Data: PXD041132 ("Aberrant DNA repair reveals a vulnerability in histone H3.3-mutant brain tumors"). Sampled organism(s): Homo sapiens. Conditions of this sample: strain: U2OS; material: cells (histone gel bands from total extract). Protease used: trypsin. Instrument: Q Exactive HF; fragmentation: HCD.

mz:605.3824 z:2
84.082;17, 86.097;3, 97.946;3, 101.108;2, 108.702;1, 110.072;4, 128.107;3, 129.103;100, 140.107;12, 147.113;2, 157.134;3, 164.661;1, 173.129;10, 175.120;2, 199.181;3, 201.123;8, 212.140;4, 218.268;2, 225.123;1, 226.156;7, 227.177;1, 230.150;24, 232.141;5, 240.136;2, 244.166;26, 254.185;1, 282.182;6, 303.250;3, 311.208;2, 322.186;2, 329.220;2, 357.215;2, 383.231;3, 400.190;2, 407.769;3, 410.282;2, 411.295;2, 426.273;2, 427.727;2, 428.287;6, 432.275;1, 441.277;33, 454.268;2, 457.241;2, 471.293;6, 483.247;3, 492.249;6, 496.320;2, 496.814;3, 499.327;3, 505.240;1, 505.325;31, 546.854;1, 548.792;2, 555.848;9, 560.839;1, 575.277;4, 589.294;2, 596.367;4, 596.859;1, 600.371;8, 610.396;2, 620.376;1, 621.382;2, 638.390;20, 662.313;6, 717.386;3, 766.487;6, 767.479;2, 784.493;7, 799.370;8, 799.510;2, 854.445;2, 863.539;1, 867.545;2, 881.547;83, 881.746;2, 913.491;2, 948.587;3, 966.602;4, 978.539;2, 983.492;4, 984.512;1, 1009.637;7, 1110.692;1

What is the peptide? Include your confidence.
VTKPK[Propionyl]TAK[Propionyl]PK - 90%

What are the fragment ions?
K-NH3 immonium = 84.08, K immonium = 101.11, y1-H2O = 129.10, y1 = 147.11, a2 = 173.13, b2 = 201.12, internal TK-H2O = 212.14, y2-H2O = 226.16, internal TK = 230.15, y2 = 244.17, internal PK[Propionyl]-CO = 254.19, internal PK[Propionyl] = 282.18, b3-H2O = 311.21, b3 = 329.22, internal K[Propionyl]TA = 357.22, b7-NH3++ = 383.23, b4 = 426.27, y3 = 428.29, y7-H2O++ = 432.28, y7++ = 441.28, internal PK[Propionyl]TA = 454.27, y8-H2O++ = 496.32, y8-NH3++ = 496.81, y4 = 499.33, y8++ = 505.33, y9++ = 555.85, y5 = 600.37, b5 = 610.40, internal PK[Propionyl]TAK[Propionyl] = 638.39, y6-H2O = 766.49, y6 = 784.49, y7-H2O = 863.54, y7 = 881.55, b8-H2O = 948.59, b8 = 966.60, y8 = 1009.64, y9 = 1110.69

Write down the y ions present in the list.
y1, y2, y3, y4, y5, y6, y7, y8 and y9.

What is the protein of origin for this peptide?
Histone H1.1 (H1-1, Q02539), residues 199 to 208.